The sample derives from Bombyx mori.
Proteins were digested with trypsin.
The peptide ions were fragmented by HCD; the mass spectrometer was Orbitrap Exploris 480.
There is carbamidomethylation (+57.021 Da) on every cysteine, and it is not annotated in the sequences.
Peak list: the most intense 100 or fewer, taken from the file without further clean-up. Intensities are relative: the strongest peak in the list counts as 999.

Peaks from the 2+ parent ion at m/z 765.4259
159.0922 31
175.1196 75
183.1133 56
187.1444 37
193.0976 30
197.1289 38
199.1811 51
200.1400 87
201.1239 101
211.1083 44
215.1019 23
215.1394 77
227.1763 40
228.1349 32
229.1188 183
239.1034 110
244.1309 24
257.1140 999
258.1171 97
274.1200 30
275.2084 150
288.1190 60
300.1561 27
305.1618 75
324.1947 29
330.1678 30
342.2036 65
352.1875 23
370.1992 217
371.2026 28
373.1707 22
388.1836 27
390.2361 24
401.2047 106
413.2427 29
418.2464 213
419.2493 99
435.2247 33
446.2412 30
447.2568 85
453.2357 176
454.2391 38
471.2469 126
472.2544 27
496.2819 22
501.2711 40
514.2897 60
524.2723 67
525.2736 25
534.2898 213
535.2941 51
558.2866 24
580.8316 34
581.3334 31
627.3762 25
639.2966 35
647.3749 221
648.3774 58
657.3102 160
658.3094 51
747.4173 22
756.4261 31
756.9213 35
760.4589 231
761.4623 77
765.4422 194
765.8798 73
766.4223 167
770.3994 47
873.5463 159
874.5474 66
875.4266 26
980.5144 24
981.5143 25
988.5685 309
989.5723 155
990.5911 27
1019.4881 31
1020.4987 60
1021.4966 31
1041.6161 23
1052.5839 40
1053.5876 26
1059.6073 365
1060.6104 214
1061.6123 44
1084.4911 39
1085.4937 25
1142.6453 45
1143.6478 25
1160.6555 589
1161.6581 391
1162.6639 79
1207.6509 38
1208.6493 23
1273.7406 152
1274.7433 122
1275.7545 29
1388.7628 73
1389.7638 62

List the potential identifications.
[Acetyl]-VDITADIILSGDKK (90%)

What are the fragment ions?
{"275.2084": "y2 +KK", "390.2361": "y3 +D", "447.2568": "y4 +G", "534.2898": "y5 +S", "647.3749": "y6 +L", "760.4589": "y7 +I", "873.5463": "y8 +I", "988.5685": "y9 +D", "1059.6073": "y10 +A", "1160.6555": "y11 +T", "580.8316": "y11++", "1273.7406": "y12 +I", "1388.7628": "y13 +D", "257.1140": "b2 +[Acetyl]-VD", "370.1992": "b3 +I", "471.2469": "b4 +T", "657.3102": "b6 +AD", "770.3994": "b7 +I", "1142.6453": "y11-H2O", "239.1034": "b2-H2O", "352.1875": "b3-H2O", "453.2357": "b4-H2O", "524.2723": "b5-H2O", "639.2966": "b6-H2O", "229.1188": "a2", "342.2036": "a3", "756.4261": "precursor-H2O++", "756.9213": "precursor-NH3++", "183.1133": "internal-LS-H2O", "187.1444": "internal-IT-CO", "197.1289": "internal-IT-H2O", "199.1811": "internal-II-CO", "201.1239": "internal-LS", "215.1394": "internal-IT", "227.1763": "internal-II", "244.1309": "internal-DK", "288.1190": "internal-TAD", "300.1561": "internal-ADI", "330.1678": "internal-DIT", "373.1707": "internal-LSGD", "388.1836": "internal-SGDK", "401.2047": "internal-DITA", "413.2427": "internal-ADII", "258.1171": "b2 isotope", "371.2026": "b3 isotope", "454.2391": "b4-H2O isotope", "472.2544": "b4 isotope", "525.2736": "b5-H2O isotope", "535.2941": "y5 isotope", "581.3334": "y11++ isotope", "648.3774": "y6 isotope", "658.3094": "b6 isotope", "761.4623": "y7 isotope", "874.5474": "y8 isotope", "989.5723": "y9 isotope", "1060.6104": "y10 isotope", "1061.6123": "y10 2nd isotope", "1143.6478": "y11-H2O isotope", "1161.6581": "y11 isotope", "1162.6639": "y11 2nd isotope", "1274.7433": "y12 isotope", "1275.7545": "y12 2nd isotope", "1389.7638": "y13 isotope"}

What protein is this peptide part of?
Apolipophorins (A0A8R2AHC4), residues 2347 to 2360 (shared; other genes: 2).

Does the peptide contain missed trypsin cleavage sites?
The enzyme failed to cut after K13, giving a count of 1.

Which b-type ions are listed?
b2, b3, b4, b6 and b7.

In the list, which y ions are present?
y2, y3, y4, y5, y6, y7, y8, y9, y10, y11, y12 and y13.